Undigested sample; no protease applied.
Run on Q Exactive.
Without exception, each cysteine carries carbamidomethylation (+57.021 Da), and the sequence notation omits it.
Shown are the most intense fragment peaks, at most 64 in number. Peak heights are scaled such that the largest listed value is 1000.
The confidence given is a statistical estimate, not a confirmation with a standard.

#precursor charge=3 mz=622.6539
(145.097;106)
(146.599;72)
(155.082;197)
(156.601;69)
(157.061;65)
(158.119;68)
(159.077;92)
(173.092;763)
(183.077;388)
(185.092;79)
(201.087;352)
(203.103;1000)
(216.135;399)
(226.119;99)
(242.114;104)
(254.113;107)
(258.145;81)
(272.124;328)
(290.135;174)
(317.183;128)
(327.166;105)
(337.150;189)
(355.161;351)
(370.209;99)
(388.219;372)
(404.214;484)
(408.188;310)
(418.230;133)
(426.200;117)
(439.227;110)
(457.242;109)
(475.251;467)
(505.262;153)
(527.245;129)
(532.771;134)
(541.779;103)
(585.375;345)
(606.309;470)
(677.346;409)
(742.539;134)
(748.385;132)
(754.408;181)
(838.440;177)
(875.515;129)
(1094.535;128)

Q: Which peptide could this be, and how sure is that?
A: EAATATKVTASSAATSKSPS, 99%

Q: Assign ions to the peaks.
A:
203.103	y2
173.092	a2
404.214	int TSKS
606.309	y6
677.346	y7
216.135	int SK
183.077	b2-H2O
388.219	int ATSK
201.087	b2
355.161	b4-H2O
272.124	b3
754.408	b8-H2O
290.135	y3
505.262	y5
418.230	y4
748.385	y8
527.245	b6-H2O
317.183	int TSK
1094.535	y12
426.200	b5-H2O
254.113	b3-H2O
159.077	int AS
185.092	y2-H2O

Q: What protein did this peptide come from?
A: Calpastatin (Cast, P51125, Mus musculus), residues 64 to 83.

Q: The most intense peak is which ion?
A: It is y2 at m/z 203.103: the last 2 residues (PS), charge 1+.